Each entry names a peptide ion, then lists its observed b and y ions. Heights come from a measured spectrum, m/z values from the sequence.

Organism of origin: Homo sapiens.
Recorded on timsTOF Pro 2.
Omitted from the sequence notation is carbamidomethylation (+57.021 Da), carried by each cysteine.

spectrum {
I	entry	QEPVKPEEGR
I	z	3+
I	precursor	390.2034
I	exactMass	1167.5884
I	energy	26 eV
|| m/z || Height || Ion ||
|| 587.278 || 100 || y5 ||
|| 490.226 || 28 || y4 ||
|| 715.373 || 26 || y6 ||
|| 361.183 || 15 || y3 ||
|| 358.190 || 10 || y6^2+ ||
|| 294.143 || 10 || y5^2+ ||
|| 814.442 || 9 || y7 ||
|| 232.140 || 5 || y2 ||
|| 456.251 || 3 || y8^2+ ||
|| 258.108 || 2 || b2 ||
|| 407.725 || 2 || y7^2+ ||
|| 520.772 || 2 || y9^2+ ||
|| 355.161 || 2 || b3 ||
|| 454.230 || 2 || b4 ||
|| 911.495 || 1 || y8 ||
}

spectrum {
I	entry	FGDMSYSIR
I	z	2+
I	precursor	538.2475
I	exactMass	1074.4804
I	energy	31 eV
|| m/z || Height || Ion ||
|| 538.298 || 100 || y4 ||
|| 928.419 || 70 || y8 ||
|| 625.330 || 69 || y5 ||
|| 320.124 || 66 || b3 ||
|| 756.371 || 41 || y6 ||
|| 871.398 || 37 || y7 ||
|| 288.203 || 22 || y2 ||
|| 375.235 || 21 || y3 ||
|| 451.165 || 19 || b4 ||
}

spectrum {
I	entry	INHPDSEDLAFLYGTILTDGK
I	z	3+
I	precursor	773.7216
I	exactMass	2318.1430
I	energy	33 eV
|| m/z || Height || Ion ||
|| 546.751 || 100 || b10^2+ ||
|| 804.446 || 93 || y8 ||
|| 420.209 || 85 || y4 ||
|| 511.233 || 85 || b9^2+ ||
|| 758.359 || 84 || b13^2+ ||
|| 837.394 || 78 || b15^2+ ||
|| 454.691 || 76 || b8^2+ ||
|| 620.286 || 72 || b11^2+ ||
|| 967.509 || 71 || y9 ||
|| 908.374 || 65 || b8 ||
|| 614.335 || 63 || y11^2+ ||
|| 646.377 || 59 || y6 ||
|| 540.800 || 44 || y10^2+ ||
|| 533.293 || 41 || y5 ||
|| 786.870 || 40 || b14^2+ ||
|| 893.936 || 40 || b16^2+ ||
|| 484.258 || 38 || y9^2+ ||
|| 1021.458 || 38 || b9 ||
|| 1080.594 || 37 || y10 ||
|| 793.348 || 35 || b7 ||
|| 747.425 || 34 || y7 ||
|| 676.828 || 21 || b12^2+ ||
|| 1092.496 || 16 || b10 ||
|| 1239.564 || 16 || b11 ||
}

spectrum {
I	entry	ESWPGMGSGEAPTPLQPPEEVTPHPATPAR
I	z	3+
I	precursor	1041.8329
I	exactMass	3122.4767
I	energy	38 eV
|| m/z || Height || Ion ||
|| 1018.034 || 100 || y19^2+ ||
|| 688.276 || 57 || b6 ||
|| 749.886 || 57 || y14^2+ ||
|| 423.733 || 54 || y8^2+ ||
|| 557.235 || 49 || b5 ||
|| 701.360 || 48 || y13^2+ ||
|| 500.214 || 43 || b4 ||
|| 918.984 || 31 || y17^2+ ||
|| 846.458 || 30 || y8 ||
|| 889.351 || 11 || b9 ||
|| 1053.553 || 11 || y20^2+ ||
}

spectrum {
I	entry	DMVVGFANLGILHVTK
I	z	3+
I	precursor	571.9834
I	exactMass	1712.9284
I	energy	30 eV
|| m/z || Height || Ion ||
|| 248.160 || 100 || y2 ||
|| 247.075 || 80 || b2 ||
|| 684.361 || 78 || b13^2+ ||
|| 734.438 || 75 || y14^2+ ||
|| 635.369 || 74 || y12^2+ ||
|| 347.229 || 70 || y3 ||
|| 767.477 || 68 || y7 ||
|| 533.324 || 67 || y10^2+ ||
|| 502.233 || 66 || b5 ||
|| 710.456 || 62 || y6 ||
|| 597.372 || 58 || y5 ||
|| 606.859 || 57 || y11^2+ ||
|| 684.904 || 55 || y13^2+ ||
|| 497.806 || 53 || y9^2+ ||
|| 346.143 || 38 || b3 ||
|| 994.604 || 36 || y9 ||
|| 484.288 || 33 || y4 ||
|| 1065.641 || 33 || y10 ||
|| 880.561 || 13 || y8 ||
}

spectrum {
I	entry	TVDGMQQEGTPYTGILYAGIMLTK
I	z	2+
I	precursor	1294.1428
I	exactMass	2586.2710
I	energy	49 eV
|| m/z || Height || Ion ||
|| 1009.575 || 100 || y9 ||
|| 492.285 || 85 || y4 ||
|| 504.212 || 82 || b5 ||
|| 1047.441 || 76 || b10 ||
|| 373.172 || 64 || b4 ||
|| 889.372 || 63 || b8 ||
|| 946.393 || 56 || b9 ||
|| 733.428 || 54 || y7 ||
|| 361.245 || 50 || y3 ||
|| 1280.728 || 49 || y12 ||
|| 662.391 || 36 || y6 ||
|| 632.271 || 32 || b6 ||
|| 1179.681 || 29 || y11 ||
|| 605.369 || 26 || y5 ||
|| 760.329 || 15 || b7 ||
|| 896.491 || 12 || y8 ||
}

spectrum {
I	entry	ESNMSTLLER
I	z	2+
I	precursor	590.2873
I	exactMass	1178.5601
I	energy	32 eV
|| m/z || Height || Ion ||
|| 718.409 || 100 || y6 ||
|| 849.450 || 50 || y7 ||
|| 631.377 || 45 || y5 ||
|| 530.330 || 41 || y4 ||
|| 417.246 || 36 || y3 ||
|| 331.125 || 29 || b3 ||
|| 304.162 || 19 || y2 ||
|| 549.197 || 19 || b5 ||
|| 462.165 || 16 || b4 ||
|| 963.493 || 16 || y8 ||
}

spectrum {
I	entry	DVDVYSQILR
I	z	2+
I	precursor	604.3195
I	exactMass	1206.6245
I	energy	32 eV
|| m/z || Height || Ion ||
|| 679.293 || 100 || b6 ||
|| 878.509 || 86 || y7 ||
|| 529.346 || 71 || y4 ||
|| 330.130 || 48 || b3 ||
|| 616.378 || 46 || y5 ||
|| 779.441 || 38 || y6 ||
}

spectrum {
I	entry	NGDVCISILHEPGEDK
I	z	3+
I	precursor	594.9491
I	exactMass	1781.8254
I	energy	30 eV
|| m/z || Height || Ion ||
|| 287.099 || 100 || b3 ||
|| 562.783 || 84 || y10^2+ ||
|| 519.267 || 70 || y9^2+ ||
|| 545.257 || 57 || y5 ||
|| 448.204 || 42 || y4 ||
|| 699.340 || 40 || y12^2+ ||
|| 674.299 || 35 || y6 ||
|| 619.325 || 35 || y11^2+ ||
|| 391.182 || 32 || y3 ||
|| 806.388 || 31 || y14^2+ ||
|| 546.198 || 29 || b5 ||
|| 462.725 || 27 || y8^2+ ||
|| 834.898 || 24 || y15^2+ ||
|| 811.358 || 21 || y7 ||
|| 262.140 || 20 || y2 ||
|| 406.183 || 19 || y7^2+ ||
|| 1124.558 || 17 || y10 ||
|| 386.167 || 16 || b4 ||
|| 748.874 || 12 || y13^2+ ||
|| 924.442 || 8 || y8 ||
|| 1037.526 || 6 || y9 ||
}

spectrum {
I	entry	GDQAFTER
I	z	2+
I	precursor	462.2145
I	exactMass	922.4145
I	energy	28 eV
|| m/z || Height || Ion ||
|| 552.278 || 100 || y4 ||
|| 623.315 || 85 || y5 ||
|| 405.209 || 47 || y3 ||
|| 301.114 || 28 || b3 ||
|| 751.373 || 22 || y6 ||
|| 372.151 || 15 || b4 ||
|| 304.162 || 15 || y2 ||
}

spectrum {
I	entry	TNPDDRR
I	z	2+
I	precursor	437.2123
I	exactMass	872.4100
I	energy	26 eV
|| m/z || Height || Ion ||
|| 446.247 || 100 || y3 ||
|| 216.098 || 50 || b2 ||
|| 658.327 || 43 || y5 ||
|| 331.220 || 41 || y2 ||
|| 561.274 || 25 || y4 ||
|| 543.205 || 24 || b5 ||
|| 772.370 || 12 || y6 ||
}